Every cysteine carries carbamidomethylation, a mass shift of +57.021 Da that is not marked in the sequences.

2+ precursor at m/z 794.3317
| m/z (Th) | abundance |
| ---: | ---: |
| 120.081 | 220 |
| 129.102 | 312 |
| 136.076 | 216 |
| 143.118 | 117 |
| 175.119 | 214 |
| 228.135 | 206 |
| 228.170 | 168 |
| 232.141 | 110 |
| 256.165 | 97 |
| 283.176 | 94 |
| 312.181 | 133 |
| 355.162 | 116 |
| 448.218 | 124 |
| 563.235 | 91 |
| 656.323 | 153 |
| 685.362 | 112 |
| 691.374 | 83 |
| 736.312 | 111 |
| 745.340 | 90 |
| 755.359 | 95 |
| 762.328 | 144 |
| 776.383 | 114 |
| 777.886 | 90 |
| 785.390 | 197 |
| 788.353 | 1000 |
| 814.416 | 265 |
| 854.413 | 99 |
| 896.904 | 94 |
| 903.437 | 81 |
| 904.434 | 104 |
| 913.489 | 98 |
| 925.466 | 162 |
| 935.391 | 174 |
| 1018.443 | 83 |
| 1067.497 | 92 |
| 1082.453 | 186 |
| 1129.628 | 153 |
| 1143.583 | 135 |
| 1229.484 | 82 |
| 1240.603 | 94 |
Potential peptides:
  GLGMM(+15.99)FM(+15.99)PQDSEGR: 95%
PTMs: oxidation on M5 and oxidation on M7 | Elemental formula: C64H102N18O23S3 | Precursor error: -2.4 ppm | Explained intensity: 42% | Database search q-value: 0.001 | Stretches of unproven order: G1-G3, P8-Q9, S11-E12
Assignments: 788.35 [y7], 120.08 [imm F], 175.12 [y1], 228.14 [b3], 1082.45 [y9], 935.39 [y8], 448.22 [y4], 143.12 [a2], 736.31 [b7-CH4SO], 232.14 [y2], 563.24 [y5], 1229.48 [y10]

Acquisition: Conditions of this sample: organism: Synechococcus; treatment: cyanophage infection. Protease: trypsin. Spectra were acquired by HCD fragmentation; the instrument was Q Exactive.